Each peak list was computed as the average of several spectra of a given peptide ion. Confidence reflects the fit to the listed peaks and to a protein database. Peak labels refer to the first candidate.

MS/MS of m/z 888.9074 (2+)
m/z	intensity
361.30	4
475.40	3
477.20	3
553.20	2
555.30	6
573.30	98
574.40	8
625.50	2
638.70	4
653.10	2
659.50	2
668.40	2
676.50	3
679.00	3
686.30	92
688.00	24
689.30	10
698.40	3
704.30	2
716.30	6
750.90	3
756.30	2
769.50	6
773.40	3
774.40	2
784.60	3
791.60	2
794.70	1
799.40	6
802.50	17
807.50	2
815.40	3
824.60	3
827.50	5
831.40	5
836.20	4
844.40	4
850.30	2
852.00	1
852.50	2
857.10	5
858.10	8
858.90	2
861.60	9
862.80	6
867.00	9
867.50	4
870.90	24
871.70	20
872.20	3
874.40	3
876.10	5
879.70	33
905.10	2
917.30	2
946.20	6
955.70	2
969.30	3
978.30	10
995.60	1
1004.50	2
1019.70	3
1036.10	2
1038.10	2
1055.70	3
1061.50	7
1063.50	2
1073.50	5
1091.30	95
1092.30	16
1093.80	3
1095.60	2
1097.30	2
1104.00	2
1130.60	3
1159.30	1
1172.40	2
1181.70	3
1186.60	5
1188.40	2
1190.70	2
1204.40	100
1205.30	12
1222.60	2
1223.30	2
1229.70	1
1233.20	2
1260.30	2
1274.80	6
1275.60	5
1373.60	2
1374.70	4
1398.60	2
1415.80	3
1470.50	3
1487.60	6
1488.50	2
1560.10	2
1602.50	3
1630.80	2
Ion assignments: 573.30 (y5+), 686.30 (y6+), 799.40 (y7+), 1061.50 (y9+), 1374.70 (y12+), 688.00 (y12++), 716.30 (b6+), 831.40 (b7+), 978.30 (b8+), 1091.30 (b9+), 1204.40 (b10+), 1487.60 (b13+), 1602.50 (b14+), 1073.50 (b9-H2O+), 1398.60 (b12-H2O+), 1470.50 (b13-NH3+), 879.70 (precursor-H2O++), 574.40 (y5+ M+1), 1092.30 (b9+ M+1), 1205.30 (b10+ M+1), 1488.50 (b13+ M+1)
Sequence: Q[-17.0265]QYPSEDFILPDADR
Conf.: almost certain
Modified residues: cyclisation to pyroglutamate on Q1; Calculated monoisotopic mass: 1775.8002 Da; Bonds covered: 8 of 14

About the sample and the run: Sample organism: Schizosaccharomyces pombe. Fragmentation method: CID. Fragment tolerance: 0.5 m/z.